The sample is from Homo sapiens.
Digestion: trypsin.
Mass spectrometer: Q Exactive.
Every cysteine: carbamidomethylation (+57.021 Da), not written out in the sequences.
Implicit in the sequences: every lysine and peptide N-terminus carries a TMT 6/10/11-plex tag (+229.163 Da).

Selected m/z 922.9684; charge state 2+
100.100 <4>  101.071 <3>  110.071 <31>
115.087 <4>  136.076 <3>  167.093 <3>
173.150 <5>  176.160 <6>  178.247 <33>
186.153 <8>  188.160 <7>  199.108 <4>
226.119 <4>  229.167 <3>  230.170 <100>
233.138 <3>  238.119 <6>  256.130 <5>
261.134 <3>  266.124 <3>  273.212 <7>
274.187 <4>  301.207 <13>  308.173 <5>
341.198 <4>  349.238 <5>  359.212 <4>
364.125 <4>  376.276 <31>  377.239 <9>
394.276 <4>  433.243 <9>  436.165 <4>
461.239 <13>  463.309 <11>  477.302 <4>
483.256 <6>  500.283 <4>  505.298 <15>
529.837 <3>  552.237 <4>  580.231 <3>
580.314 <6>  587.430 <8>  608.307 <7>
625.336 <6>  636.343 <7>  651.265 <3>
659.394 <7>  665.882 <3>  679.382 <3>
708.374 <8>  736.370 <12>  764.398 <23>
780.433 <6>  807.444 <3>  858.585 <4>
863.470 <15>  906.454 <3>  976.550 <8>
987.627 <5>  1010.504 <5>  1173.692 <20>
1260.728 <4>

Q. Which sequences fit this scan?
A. ACFQVGTSEEMK
Confidence: high

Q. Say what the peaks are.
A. 101.071 is imm Q | 230.170 is tag ion | 273.212 is a1 | 301.207 is b1 | 376.276 is y1 | 433.243 is a2 | 461.239 is b2 | 580.314 is a3 | 608.307 is b3 | 708.374 is a4 | 736.370 is b4 | 1010.504 is y7